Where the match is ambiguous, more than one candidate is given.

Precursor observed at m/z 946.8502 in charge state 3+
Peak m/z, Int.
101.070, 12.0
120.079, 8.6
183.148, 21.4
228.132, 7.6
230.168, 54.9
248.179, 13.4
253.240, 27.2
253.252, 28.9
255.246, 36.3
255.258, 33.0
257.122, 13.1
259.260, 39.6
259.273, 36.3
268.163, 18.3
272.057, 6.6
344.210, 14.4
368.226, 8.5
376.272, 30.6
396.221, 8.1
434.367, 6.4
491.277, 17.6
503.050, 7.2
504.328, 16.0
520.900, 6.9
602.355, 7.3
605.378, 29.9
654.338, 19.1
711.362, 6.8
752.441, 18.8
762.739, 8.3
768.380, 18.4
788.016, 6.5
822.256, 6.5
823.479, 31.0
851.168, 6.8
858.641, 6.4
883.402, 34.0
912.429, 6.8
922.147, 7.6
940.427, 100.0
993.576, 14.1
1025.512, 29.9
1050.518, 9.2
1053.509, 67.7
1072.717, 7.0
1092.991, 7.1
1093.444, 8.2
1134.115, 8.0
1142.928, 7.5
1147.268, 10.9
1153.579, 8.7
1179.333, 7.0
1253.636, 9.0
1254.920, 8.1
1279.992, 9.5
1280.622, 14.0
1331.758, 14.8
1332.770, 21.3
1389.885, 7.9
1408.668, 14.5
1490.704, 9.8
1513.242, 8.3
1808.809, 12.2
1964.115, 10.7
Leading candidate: (+229.16)-NFYGGN(+0.98)GIVGAQVPLGAGIAFTQK(+229.16) (99%)
Molecular formula: C125[13C]8H206N30[15N]2O36
Intensity explained: 53%
Bonds covered: 15 of 23
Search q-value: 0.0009
Precursor neutral mass: 2837.529 Da
Residues the ladder does not order: V9-A11, Q12-A17, G18-I19
Fragment assignments: 376.272: y1, 504.328: y2, 605.378: y3, 752.441: y4, 823.479: y5, 993.576: y7, 344.210: b1, 491.277: b2, 654.338: b3, 711.362: b4, 768.380: b5, 883.402: b6, 940.427: b7, 1053.509: b8, 1280.622: b11, 912.429: a7, 1025.512: a8, 228.132: internal VGA, 257.122: internal GAQ, 268.163: internal PLG, 396.221: internal AQVP, 101.070: immonium Q, 120.079: immonium F, 230.168: cleaved tag

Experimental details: Biological source: Mytilus galloprovincialis. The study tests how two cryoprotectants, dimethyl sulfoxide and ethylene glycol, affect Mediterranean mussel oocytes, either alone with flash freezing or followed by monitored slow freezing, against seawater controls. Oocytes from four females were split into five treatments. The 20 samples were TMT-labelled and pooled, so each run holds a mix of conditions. Sample details: material: oocytes; multiplexed conditions: seawater control, DMSO 1.5 M, ethylene glycol 1.5 M, each cryoprotectant with flash freezing or monitored slow freezing; fraction: 7. Digestion enzyme: trypsin. Spectra were acquired on LTQ Orbitrap Elite.